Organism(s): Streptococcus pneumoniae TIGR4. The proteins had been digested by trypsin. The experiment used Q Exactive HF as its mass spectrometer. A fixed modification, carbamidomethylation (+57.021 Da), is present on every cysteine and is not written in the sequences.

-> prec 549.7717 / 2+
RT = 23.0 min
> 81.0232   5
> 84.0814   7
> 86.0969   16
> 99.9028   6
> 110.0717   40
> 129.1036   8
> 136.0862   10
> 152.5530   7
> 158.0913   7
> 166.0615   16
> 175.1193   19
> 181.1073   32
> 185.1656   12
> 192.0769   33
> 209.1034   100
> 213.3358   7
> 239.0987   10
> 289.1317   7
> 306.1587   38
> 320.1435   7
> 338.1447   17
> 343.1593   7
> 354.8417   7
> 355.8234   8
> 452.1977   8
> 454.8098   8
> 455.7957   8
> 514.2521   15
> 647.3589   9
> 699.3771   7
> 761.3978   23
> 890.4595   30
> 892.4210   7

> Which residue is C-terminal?
It is arginine (R).

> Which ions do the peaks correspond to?
175.1193 (y1), 306.1587 (y2), 647.3589 (y5), 761.3978 (y6), 514.2521 (y8 2+), 209.1034 (b2), 338.1447 (b3), 452.1977 (b4), 158.0913 (y1-NH3), 289.1317 (y2-NH3), 181.1073 (a2), 343.1593 (int(ENV)), 86.0969 (imm(L/I)), 110.0717 (imm(H))

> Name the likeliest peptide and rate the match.
AHENVIEMR (prob. 99%)

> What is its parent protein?
Sugar ABC transporter, ATP-binding protein (SP_0846, A0A0H2UPF8), residues 2 to 10.

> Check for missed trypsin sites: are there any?
The peptide contains none.

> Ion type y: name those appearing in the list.
y1, y2, y5, y6 and y8.

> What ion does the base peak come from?
The peak at m/z 209.1034 is assigned to b2, which represents the first 2 residues (AH), charge 1+.